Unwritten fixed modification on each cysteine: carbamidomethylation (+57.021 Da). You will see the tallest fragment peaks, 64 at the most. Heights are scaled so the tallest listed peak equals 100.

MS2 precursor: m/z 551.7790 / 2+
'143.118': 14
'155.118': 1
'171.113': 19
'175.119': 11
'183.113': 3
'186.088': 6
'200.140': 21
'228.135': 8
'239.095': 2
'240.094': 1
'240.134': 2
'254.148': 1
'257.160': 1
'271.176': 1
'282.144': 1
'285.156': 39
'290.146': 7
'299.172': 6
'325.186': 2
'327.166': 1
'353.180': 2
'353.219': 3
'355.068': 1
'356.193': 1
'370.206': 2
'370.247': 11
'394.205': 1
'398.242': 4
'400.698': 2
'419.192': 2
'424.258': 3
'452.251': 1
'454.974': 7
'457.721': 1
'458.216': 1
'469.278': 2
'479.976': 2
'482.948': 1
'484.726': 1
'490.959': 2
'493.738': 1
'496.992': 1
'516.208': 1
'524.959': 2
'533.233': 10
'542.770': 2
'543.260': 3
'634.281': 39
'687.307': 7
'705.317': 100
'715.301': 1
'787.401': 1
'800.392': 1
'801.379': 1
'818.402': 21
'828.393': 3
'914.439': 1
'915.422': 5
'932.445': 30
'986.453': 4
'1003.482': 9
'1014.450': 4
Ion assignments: 143.118 a2 | 171.113 b2 | 175.119 y1 | 186.088 internal AN | 200.140 internal NI-28 | 228.135 internal NI | 257.160 a3 | 285.156 b3 | 290.146 y2 | 299.172 internal ANI | 370.206 internal ANIA | 370.247 a4 | 398.242 b4 | 400.698 y7-18^2+ | 419.192 y3 | 452.251 b5-17 | 457.721 y8-18^2+ | 458.216 y8-17^2+ | 469.278 b5 | 516.208 y4-17 | 533.233 y4 | 542.770 parent-18^2+ | 543.260 parent-17^2+ | 634.281 y5 | 687.307 y6-18 | 705.317 y6 | 800.392 y7-18 | 801.379 y7-17 | 818.402 y7 | 914.439 y8-18 | 915.422 y8-17 | 932.445 y8 | 986.453 y9-17 | 1003.482 y9
First choice: VANIATNEDR 0.99
Precursor error: +1.8 ppm; Share of listed intensity explained: 88%; Protein's organism: Homo sapiens; Precursor neutral mass: 1101.543 Da; Order not shown by the fragments: none

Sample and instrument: Organism: Homo sapiens. Protease: trypsin. MS2 fragmentation method: HCD.